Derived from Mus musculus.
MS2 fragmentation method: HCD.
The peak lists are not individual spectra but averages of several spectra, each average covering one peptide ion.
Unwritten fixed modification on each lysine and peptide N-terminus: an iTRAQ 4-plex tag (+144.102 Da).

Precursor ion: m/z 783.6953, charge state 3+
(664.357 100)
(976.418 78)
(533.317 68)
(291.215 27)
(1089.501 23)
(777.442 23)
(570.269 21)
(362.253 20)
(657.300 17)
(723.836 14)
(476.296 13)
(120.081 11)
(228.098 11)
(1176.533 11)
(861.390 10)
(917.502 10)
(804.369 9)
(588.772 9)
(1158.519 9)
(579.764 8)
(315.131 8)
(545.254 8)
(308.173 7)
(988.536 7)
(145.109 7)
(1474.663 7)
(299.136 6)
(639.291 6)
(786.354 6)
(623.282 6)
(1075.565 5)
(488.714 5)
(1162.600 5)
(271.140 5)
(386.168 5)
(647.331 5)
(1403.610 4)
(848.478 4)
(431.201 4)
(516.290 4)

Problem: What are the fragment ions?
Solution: Imm-F at 120.081; intact tag at 145.109; y1 at 291.215; b1 at 308.173; y2 at 362.253; y3 at 476.296; y4-NH3 at 516.290; y4 at 533.317; b3 at 570.269; b4-H2O at 639.291; y5-NH3 at 647.331; b4 at 657.300; y5 at 664.357; y6 at 777.442; b5-H2O at 786.354; b5 at 804.369; y7 at 848.478; b6 at 861.390; y8-H3PO4 at 917.502; b7 at 976.418; y9-H3PO4 at 988.536; y10-H3PO4 at 1075.565; b8 at 1089.501; b9-H2O at 1158.519; y11-H3PO4 at 1162.600; b9 at 1176.533; b13-H3PO4 at 1474.663

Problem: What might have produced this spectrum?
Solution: YFDSFGDLSSAS(+79.97)AIMGNAK
Estimated probability: 85%
Also possible: YFDSFGDLSS(+79.97)ASAIMGNAK, 10%

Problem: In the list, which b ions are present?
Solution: b1, b3, b4, b5, b6, b7, b8 and b9.

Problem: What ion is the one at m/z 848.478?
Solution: That's y7 at m/z 848.478, in other words the last 7 residues (AIMGNAK), charge 1+.

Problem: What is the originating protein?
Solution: Hemoglobin subunit beta-1 (Hbb-b1, P02088), residues 42 to 60.

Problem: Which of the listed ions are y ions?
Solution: y1, y2, y3, y4, y5, y6 and y7.